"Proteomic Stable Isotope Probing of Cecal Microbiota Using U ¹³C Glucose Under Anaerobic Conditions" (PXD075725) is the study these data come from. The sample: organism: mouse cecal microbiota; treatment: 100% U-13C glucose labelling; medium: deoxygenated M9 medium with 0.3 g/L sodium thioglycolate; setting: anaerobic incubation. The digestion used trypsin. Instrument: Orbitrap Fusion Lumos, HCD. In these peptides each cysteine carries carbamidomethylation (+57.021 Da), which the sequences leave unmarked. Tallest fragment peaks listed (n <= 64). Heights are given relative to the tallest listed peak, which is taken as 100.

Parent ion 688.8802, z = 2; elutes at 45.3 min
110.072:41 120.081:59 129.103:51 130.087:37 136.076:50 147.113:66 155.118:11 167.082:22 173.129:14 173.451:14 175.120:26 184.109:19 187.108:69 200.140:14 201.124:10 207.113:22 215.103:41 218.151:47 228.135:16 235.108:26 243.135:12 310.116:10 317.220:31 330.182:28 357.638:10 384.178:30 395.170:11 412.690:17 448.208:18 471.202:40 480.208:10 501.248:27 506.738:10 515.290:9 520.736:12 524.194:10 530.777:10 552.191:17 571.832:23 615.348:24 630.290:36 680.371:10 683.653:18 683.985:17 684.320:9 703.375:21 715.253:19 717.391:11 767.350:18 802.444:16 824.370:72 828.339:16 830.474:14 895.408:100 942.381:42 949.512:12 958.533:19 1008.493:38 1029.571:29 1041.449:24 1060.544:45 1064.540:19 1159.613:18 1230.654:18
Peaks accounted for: immonium F = 120.081, y1-H2O = 129.103, y1-NH3 = 130.087, y1 = 147.113, y2-H2O = 200.140, y2-NH3 = 201.124, a2 = 207.113, y2 = 218.151, b2 = 235.108, y3 = 317.220, b3-H2O = 330.182, y9^2 = 515.290, b9^2 = 530.777, y10^2 = 571.832, y11^2 = 615.348, prec-NH3^2 = 680.371, y6 = 717.391, y7 = 830.474, y8 = 958.533, y9 = 1029.571, b9 = 1060.544, b10 = 1159.613, b11 = 1230.654
Best candidate: FSLAQIREDVAK
P(correct): 0.99
Calculated monoisotopic mass: 1375.7460 Da
Share of listed intensity explained: 38%
Bonds covered: 9 of 11
Precursor neutral mass: 1375.746 Da
Order taken from the database: R7-D9
Probably mixed in: QMGDHYLNVLAGHEYYR (3+), giving y1 = 175.120, y3 = 501.248, y4 = 630.290, y5 = 767.350, y6 = 824.370, y7 = 895.408, y8 = 1008.493